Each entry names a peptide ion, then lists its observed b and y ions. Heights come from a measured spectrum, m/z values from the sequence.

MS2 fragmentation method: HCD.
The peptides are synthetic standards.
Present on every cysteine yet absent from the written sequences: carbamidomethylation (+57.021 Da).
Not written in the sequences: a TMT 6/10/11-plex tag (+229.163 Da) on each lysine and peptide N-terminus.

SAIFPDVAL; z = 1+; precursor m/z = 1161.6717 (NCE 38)
> 203.139	1 y2
> 317.202	25 b1
> 388.239	100 b2
> 501.323	84 b3
> 514.287	2 y5
> 648.392	27 b4
> 860.472	15 b6
> 959.540	2 b7

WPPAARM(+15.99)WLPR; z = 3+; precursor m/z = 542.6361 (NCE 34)
> 175.119	51 y1
> 272.172	44 y2
> 359.689	5 y5++
> 385.256	14 y3
> 416.250	100 b1
> 454.769	47 b6++
> 473.258	4 y7++
> 513.302	12 b2
> 571.335	33 y4
> 605.829	75 y10++
> 621.326	23 b8++
> 677.868	35 b9++
> 681.392	30 b4
> 718.370	12 y5
> 726.395	5 b10++
> 752.429	9 b5

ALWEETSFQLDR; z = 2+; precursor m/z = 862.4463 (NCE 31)
> 175.119	100 y1
> 290.146	5 y2
> 301.207	77 b1
> 403.230	5 y3
> 414.291	73 b2
> 531.289	6 y4
> 600.371	31 b3
> 678.357	6 y5
> 729.413	32 b4
> 765.389	9 y6
> 858.456	36 b5
> 866.437	34 y7
> 959.504	18 b6
> 995.479	29 y8
> 1046.536	21 b7
> 1124.522	37 y9
> 1193.604	13 b8
> 1310.601	55 y10
> 1321.663	19 b9
> 1423.685	42 y11
> 1434.747	9 b10
> 1549.774	57 b11

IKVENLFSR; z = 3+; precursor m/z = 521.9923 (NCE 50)
> 175.119	100 y1
> 262.151	21 y2
> 343.254	40 b1
> 350.760	38 b2++
> 400.294	27 b3++
> 409.219	18 y3
> 464.815	83 b4++
> 521.837	70 b5++
> 611.361	5 y8++
> 636.346	30 y5
> 765.389	12 y6
> 864.457	15 y7
> 928.623	3 b4
> 1042.666	9 b5

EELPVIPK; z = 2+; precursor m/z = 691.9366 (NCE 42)
> 359.213	25 b1
> 376.276	15 y1
> 473.328	100 y2
> 488.255	69 b2
> 586.413	10 y3
> 601.339	34 b3
> 698.392	14 b4
> 782.534	8 y5
> 797.461	20 b5
> 910.545	6 b6

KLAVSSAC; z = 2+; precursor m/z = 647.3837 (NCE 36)
> 179.048	61 y1
> 250.086	22 y2
> 337.118	4 y3
> 424.150	4 y4
> 435.812	67 b4++
> 479.328	86 b5++
> 522.845	100 b6++
> 558.363	44 b7++
> 587.428	14 b1
> 700.512	9 b2
> 771.549	23 b3
> 870.618	20 b4
> 957.650	11 b5
> 1044.682	11 b6
> 1115.719	7 b7

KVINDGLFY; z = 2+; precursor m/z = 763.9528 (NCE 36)
> 182.081	5 y1
> 329.150	10 y2
> 457.315	7 b4++
> 514.829	75 b5++
> 543.340	100 b6++
> 587.428	10 b1
> 599.882	36 b7++
> 673.416	8 b8++
> 686.497	6 b2
> 799.581	4 b3
> 913.624	3 b4
> 1028.651	8 b5
> 1085.672	14 b6
> 1198.756	6 b7

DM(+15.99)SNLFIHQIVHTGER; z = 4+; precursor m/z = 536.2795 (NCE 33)
> 175.119	11 y1
> 231.619	1 y4++
> 300.148	15 y5++
> 304.162	1 y2
> 345.197	11 b1
> 349.683	3 y6++
> 359.525	15 y9+++
> 361.183	15 y3
> 397.219	9 y10+++
> 406.225	3 y7++
> 446.242	13 y11+++
> 462.231	47 y4
> 470.254	9 y8++
> 483.937	4 y12+++
> 492.233	22 b2
> 538.783	100 y9++
> 579.265	10 b3
> 595.325	31 y10++
> 599.290	34 y5
> 602.305	8 b8++
> 666.334	16 b9++
> 668.860	31 y11++
> 693.307	49 b4
> 698.358	21 y6
> 722.876	9 b10++
> 725.402	10 y12++
> 772.411	6 b11++
> 782.423	3 y13++
> 806.392	27 b5
> 811.442	25 y7
> 939.501	22 y8
> 953.460	10 b6
> 1066.544	4 b7
> 1076.560	3 y9

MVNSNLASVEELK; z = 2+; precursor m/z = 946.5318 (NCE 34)
> 361.211	100 b1
> 376.276	96 y1
> 460.279	66 b2
> 489.360	63 y2
> 574.322	39 b3
> 618.402	38 y3
> 661.354	20 b4
> 747.445	39 y4
> 775.397	44 b5
> 846.513	17 y5
> 888.481	41 b6
> 933.545	48 y6
> 959.518	41 b7
> 1004.583	37 y7
> 1046.550	19 b8
> 1117.667	14 y8
> 1145.619	10 b9
> 1231.710	10 y9
> 1274.661	13 b10
> 1318.742	11 y10
> 1403.704	15 b11
> 1432.785	18 y11
> 1516.788	8 b12
> 1531.853	11 y12

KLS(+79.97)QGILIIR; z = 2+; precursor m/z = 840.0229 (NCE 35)
> 175.119	100 y1
> 288.203	23 y2
> 401.287	18 y3
> 514.371	25 y4
> 526.799	3 b5++
> 583.341	10 b6++
> 587.428	63 b1
> 627.455	5 y5
> 639.883	13 b7++
> 684.477	16 y6
> 696.425	10 b8++
> 700.512	23 b2
> 812.535	42 y7
> 979.534	4 y8
> 1165.675	5 b6